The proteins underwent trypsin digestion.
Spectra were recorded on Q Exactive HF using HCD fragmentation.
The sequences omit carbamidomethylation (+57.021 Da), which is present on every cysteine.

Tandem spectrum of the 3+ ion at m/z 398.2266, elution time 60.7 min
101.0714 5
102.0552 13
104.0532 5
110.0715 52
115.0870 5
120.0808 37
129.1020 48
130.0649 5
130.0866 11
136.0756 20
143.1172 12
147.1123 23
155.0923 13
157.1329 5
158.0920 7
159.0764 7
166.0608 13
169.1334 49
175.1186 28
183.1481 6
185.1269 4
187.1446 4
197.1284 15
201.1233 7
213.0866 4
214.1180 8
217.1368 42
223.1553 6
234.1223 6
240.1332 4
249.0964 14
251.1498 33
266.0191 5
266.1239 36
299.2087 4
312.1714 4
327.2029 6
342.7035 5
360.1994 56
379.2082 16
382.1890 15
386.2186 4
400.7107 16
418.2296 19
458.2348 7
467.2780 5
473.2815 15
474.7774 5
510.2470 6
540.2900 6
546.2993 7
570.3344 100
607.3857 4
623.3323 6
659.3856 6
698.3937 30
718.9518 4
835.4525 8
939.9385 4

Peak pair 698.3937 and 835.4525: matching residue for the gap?
The peaks are 137.0588 apart, matching histidine (H) with residue mass 137.0589.

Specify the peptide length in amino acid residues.
A total of 11 residues.

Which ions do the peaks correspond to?
175.1186 → y1
360.1994 → y4
473.2815 → y5
570.3344 → y6
698.3937 → y7
835.4525 → y8
418.2296 → y8^2
540.2900 → y10^2
623.3323 → b5
312.1714 → b5^2
158.0920 → y1-NH3
217.1368 → a2
223.1553 → int IH-CO
251.1498 → int IH
266.1239 → int HQ
379.2082 → int IHQ
382.1890 → int MIH
510.2470 → int MIHQ
101.0714 → Q immonium
104.0532 → M immonium
110.0715 → H immonium

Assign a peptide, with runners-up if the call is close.
IMIHQPLGGAR - 99%